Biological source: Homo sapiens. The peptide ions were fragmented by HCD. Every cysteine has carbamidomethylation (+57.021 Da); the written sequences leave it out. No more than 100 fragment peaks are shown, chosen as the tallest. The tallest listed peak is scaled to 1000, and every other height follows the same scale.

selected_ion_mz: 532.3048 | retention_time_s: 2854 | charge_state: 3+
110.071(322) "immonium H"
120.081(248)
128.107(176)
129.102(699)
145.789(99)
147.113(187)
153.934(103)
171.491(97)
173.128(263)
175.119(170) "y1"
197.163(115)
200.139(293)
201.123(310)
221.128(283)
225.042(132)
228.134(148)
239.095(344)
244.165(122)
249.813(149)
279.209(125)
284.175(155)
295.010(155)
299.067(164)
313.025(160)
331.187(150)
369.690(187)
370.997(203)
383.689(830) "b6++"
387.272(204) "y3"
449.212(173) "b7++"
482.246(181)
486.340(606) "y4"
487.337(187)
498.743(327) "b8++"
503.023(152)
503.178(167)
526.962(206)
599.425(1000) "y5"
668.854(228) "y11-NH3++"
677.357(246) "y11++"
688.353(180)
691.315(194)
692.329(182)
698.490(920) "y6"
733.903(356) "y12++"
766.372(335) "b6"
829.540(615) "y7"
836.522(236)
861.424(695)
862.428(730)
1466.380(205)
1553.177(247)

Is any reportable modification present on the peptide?
None.

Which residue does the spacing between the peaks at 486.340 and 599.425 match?
Gap of 113.085 observed, consistent with residue mass 113.084 for leucine or isoleucine (L/I).

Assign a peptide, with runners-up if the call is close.
1. KLEEEHMVIVIVR (near certain)

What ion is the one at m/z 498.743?
Ion b8++ is the peak at m/z 498.743: the first 8 residues (KLEEEHMV), charge 2+.

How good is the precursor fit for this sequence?
The error is +0.8 ppm, given a calculated m/z of 532.3044.

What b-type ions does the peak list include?
b6, b7 and b8.

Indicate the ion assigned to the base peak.
Identity of m/z 599.425: y5 - the last 5 residues (IVIVR), charge 1+.